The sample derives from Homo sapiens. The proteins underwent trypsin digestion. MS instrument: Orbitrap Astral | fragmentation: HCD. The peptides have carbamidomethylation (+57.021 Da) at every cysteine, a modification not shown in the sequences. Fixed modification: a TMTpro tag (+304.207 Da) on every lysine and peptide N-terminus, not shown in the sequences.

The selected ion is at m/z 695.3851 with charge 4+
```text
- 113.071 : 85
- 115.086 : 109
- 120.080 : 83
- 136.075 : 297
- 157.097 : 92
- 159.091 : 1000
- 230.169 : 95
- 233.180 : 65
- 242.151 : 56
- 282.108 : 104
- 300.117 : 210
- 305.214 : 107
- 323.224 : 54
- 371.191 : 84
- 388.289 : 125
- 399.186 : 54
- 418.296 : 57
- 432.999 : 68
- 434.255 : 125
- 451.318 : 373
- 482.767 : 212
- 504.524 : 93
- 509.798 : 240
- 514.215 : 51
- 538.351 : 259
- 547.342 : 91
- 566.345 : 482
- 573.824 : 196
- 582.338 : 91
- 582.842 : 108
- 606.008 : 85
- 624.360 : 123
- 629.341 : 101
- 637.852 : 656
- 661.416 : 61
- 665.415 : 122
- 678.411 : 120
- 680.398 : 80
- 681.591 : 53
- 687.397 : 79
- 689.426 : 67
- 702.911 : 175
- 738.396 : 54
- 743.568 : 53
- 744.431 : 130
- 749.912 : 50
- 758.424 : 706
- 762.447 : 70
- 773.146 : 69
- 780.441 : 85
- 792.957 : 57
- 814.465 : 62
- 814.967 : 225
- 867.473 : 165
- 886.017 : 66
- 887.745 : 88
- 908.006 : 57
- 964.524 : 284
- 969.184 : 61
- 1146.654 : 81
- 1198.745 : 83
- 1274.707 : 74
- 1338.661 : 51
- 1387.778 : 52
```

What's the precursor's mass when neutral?
It comes to 2777.511 Da, via (m/z − 1.00728) × 4.

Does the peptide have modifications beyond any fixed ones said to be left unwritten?
Negative.

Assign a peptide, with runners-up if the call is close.
RVELSEQQLQLWPSDVDK
Estimated confidence: 99%

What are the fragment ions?
159.091 [W immonium], 242.151 [int QL], 282.108 [int PSD-H2O], 300.117 [int PSD], 305.214 [intact tag], 399.186 [int PSDV], 451.318 [y1], 482.767 [y6^2], 509.798 [b6^2], 514.215 [int PSDVD], 566.345 [y2], 573.824 [b7^2], 629.341 [b8-NH3^2], 637.852 [b8^2], 665.415 [y3], 689.426 [b3], 749.912 [b10-NH3^2], 758.424 [b10^2], 780.441 [y4], 814.967 [b11^2], 867.473 [y5], 908.006 [b12^2], 964.524 [y6], 1146.654 [b7], 1274.707 [b8], 1387.778 [b9]